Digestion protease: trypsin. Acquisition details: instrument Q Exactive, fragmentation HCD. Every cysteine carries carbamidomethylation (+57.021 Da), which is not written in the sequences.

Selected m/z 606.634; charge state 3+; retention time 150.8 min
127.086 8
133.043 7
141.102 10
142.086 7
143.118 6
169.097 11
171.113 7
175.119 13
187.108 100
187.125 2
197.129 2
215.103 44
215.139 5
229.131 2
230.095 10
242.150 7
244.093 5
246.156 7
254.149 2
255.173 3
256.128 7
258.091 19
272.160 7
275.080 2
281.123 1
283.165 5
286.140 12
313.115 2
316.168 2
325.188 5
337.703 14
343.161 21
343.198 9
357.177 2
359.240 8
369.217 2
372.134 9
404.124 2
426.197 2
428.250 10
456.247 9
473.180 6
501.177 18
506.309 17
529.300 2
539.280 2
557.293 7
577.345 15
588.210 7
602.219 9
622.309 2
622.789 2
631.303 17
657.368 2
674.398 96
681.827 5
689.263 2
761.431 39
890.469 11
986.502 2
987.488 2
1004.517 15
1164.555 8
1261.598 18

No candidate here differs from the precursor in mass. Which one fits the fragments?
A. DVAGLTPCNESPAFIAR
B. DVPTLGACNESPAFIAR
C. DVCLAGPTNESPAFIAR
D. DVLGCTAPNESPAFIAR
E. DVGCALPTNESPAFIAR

A; DVAGLTPCNESPAFIAR.

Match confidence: very strong
Peak assignments: y1 175.119 | y2 246.156 | y3 359.240 | y4 506.309 | y5 577.345 | y6 674.398 | y6^2+ 337.703 | y7 761.431 | y8 890.469 | y9 1004.517 | y10 1164.555 | y11 1261.598 | y11^2+ 631.303 | y12^2+ 681.827 | b2 215.103 | b3 286.140 | b4 343.161 | b5 456.247 | b6 557.293 | y2-NH3 229.131 | y6-NH3 657.368 | y9-H2O 986.502 | y9-NH3 987.488 | y11-NH3^2+ 622.789 | b6-H2O 539.280 | a2 187.108 | a5 428.250 | a6 529.300 | internal PA-CO 141.102 | internal VA-CO 143.118 | internal PA 169.097 | internal VA 171.113 | internal LT-H2O 197.129 | internal LT 215.139 | internal PC-CO 230.095 | internal AGL 242.150 | internal NE 244.093 | internal GLT-H2O 254.149 | internal SPA 256.128 | internal PC 258.091 | internal GLT 272.160 | internal CN 275.080 | internal PAF 316.168 | internal AGLT 343.198 | internal PCN 372.134 | internal CNE 404.124 | internal TPCN 473.180 | internal PCNE 501.177 | internal PCNES 588.210 | immonium C(cam) 133.043